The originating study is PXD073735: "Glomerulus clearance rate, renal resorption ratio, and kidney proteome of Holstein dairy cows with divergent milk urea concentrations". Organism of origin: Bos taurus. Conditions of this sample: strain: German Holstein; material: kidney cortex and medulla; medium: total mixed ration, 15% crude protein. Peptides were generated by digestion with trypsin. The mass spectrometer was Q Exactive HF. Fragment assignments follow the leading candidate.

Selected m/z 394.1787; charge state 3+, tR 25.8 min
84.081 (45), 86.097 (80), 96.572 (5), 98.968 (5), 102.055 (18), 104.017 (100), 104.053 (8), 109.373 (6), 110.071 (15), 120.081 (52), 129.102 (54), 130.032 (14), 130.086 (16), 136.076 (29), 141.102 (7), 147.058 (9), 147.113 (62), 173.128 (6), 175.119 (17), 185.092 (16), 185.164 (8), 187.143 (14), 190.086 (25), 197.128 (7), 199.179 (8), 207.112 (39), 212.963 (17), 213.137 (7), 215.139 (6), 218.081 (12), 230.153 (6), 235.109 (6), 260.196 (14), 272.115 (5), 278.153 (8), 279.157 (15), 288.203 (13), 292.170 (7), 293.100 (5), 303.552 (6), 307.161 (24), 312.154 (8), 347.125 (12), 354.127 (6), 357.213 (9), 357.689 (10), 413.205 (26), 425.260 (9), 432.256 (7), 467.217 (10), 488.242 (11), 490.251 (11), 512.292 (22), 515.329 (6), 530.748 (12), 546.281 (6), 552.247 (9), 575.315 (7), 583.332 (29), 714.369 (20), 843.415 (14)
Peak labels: L/I immonium at 86.097; E immonium at 102.055; M immonium at 104.053; H immonium at 110.071; Y immonium at 136.076; a1 at 147.058; y1 at 175.119; y3++ at 213.137; y2 at 288.203; y5++ at 292.170; y6++ at 357.689; y7-H2O++ at 413.205; y3 at 425.260; y4 at 512.292; y5 at 583.332; y6 at 714.369; y7 at 843.415
Best hit: C[+71.0371]YEMASHLR (0.99)
Modifications: propionamide on C1; Molecular formula: C49H77N15O15S2; Calculated monoisotopic mass: 1179.5165 Da; Precursor mass error: -1.9 ppm; Matched intensity: 31%; Backbone bonds with an ion: 7 of 8; From protein: Profilin-1 (PFN1, P02584); Protein's organism: Bos taurus